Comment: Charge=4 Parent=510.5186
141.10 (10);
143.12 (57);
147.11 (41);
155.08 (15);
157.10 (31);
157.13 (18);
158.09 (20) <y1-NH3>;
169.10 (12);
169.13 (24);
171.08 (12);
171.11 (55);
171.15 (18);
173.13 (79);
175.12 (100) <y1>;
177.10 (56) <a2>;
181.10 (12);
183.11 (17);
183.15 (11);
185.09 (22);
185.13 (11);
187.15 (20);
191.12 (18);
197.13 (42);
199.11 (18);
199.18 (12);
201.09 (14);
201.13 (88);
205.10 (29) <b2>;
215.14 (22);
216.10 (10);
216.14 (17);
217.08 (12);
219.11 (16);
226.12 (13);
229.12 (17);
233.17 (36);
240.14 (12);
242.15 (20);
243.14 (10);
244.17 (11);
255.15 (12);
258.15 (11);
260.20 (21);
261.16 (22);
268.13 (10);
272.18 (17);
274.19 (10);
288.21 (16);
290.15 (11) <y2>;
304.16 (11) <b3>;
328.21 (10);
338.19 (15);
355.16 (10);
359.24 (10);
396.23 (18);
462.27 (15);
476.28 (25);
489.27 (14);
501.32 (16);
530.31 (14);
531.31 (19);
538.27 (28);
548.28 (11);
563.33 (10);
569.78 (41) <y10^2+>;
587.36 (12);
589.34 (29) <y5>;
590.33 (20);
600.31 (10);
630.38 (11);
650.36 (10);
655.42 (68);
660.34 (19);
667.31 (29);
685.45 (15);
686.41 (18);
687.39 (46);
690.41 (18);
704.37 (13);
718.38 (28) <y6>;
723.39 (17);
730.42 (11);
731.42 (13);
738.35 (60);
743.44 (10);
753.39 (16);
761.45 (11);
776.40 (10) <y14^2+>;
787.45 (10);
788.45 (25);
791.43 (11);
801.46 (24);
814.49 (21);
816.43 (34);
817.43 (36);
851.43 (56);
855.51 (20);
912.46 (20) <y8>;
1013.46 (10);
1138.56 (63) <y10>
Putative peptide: GFVPSPTSKPEGHESLVDR
Confidence in the match: 0.99
Mods: none
Formula: C89H139N25O30
Explained intensity: 18%
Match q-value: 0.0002
Measured neutral mass: 2038.045 Da
Order not fixed by the main ion series: G1-F2, P4-S5, P6-K9, P10-E11, G12-H13, S15-V17

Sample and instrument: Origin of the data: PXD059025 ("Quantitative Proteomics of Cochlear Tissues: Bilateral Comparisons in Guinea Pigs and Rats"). Species listed for the study: Rattus norvegicus and Cavia porcellus. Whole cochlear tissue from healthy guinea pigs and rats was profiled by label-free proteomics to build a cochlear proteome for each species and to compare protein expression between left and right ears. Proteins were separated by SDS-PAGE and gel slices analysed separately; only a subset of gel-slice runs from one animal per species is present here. Recorded for this sample: run type: fraction series; material: cochlea (whole tissue); health: healthy; extract: SDS-PAGE in-gel trypsin digest; fraction: gel slice 2. Digestion was done with trypsin. Fragmentation was carried out by HCD, with Q Exactive as the instrument.